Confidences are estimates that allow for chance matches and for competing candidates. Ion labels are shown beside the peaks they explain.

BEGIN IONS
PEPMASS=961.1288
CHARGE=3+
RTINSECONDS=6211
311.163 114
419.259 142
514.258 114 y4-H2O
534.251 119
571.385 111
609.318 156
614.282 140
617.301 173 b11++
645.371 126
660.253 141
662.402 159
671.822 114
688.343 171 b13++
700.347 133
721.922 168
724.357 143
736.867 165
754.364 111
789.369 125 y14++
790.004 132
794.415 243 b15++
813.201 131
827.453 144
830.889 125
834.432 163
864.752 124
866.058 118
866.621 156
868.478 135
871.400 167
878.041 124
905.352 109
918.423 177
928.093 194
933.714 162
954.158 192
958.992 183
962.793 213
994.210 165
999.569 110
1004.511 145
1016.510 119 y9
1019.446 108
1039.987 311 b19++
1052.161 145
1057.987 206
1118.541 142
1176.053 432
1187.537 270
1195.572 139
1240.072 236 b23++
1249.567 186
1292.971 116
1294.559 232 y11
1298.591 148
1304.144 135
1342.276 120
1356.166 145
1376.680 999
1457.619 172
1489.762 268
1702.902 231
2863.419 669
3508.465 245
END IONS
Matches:
  TLGLYGKDQQEAALVDM[Dioxidation]VNDGVEDLR [35%]
Measured neutral mass: 2880.365 Da

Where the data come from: The biological source of the sample is Homo sapiens. Recorded for this sample: material: esophageal biopsy. The protease used was trypsin. Data acquired on timsTOF Pro 2.